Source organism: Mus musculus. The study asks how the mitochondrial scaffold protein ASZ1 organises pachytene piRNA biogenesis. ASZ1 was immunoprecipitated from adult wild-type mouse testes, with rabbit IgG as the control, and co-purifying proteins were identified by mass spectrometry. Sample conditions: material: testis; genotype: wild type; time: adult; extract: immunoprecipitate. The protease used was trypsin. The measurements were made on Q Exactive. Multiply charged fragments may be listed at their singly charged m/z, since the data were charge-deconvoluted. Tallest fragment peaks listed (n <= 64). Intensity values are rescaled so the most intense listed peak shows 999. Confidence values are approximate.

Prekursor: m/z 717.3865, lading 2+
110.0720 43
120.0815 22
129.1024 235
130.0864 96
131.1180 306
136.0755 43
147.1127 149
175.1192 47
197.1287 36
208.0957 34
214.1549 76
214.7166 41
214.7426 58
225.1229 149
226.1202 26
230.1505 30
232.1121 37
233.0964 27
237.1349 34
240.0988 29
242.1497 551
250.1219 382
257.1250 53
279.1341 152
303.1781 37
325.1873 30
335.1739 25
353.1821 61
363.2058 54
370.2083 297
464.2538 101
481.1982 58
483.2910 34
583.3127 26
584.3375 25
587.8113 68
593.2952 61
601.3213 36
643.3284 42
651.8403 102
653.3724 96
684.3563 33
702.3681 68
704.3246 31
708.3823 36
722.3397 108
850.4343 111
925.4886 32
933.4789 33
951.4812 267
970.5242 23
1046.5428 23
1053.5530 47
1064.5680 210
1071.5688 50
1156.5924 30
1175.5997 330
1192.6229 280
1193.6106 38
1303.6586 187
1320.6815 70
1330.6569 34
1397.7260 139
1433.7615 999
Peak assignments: 147.1127 [y1 +K] | 250.1219 [y2 +C] | 363.2058 [y3 +I] | 464.2538 [y4 +T] | 593.2952 [y5 +E] | 722.3397 [y6 +E] | 850.4343 [y7 +K] | 951.4812 [y8 +T] | 1064.5680 [y9 +L] | 1192.6229 [y10 +Q] | 1320.6815 [y11 +Q] | 242.1497 [b2 +LQ] | 370.2083 [b3 +Q] | 483.2910 [b4 +L] | 584.3375 [b5 +T] | 970.5242 [b8 +KEE] | 1071.5688 [b9 +T] | 129.1024 [y1-H2O] | 130.0864 [y1-NH3] | 232.1121 [y2-H2O] | 233.0964 [y2-NH3] | 704.3246 [y6-H2O] | 933.4789 [y8-H2O] | 1175.5997 [y10-NH3] | 587.8113 [y10-H2O^2+] | 1303.6586 [y11-NH3] | 651.8403 [y11-H2O^2+] | 225.1229 [b2-NH3] | 353.1821 [b3-NH3] | 1053.5530 [b9-H2O] | 214.1549 [a2] | 708.3823 [precursor-H2O^2+] | 1433.7615 [precursor] | 230.1505 [internal TK] | 257.1250 [internal QQ]
Peptide: LQQLTKEETICK - almost certain, 99%
Molecular formula: C61H108N16O21S
Monoisotopic mass: 1432.7596 Da
Precursor mass error: -0.8 ppm
Bond coverage: 11 of 11
Source protein: Ankyrin repeat, SAM and basic leucine zipper domain-containing protein 1 (Asz1, Q8VD46)
Location: 245-256
Species: Mus musculus
Order not shown by the fragments: none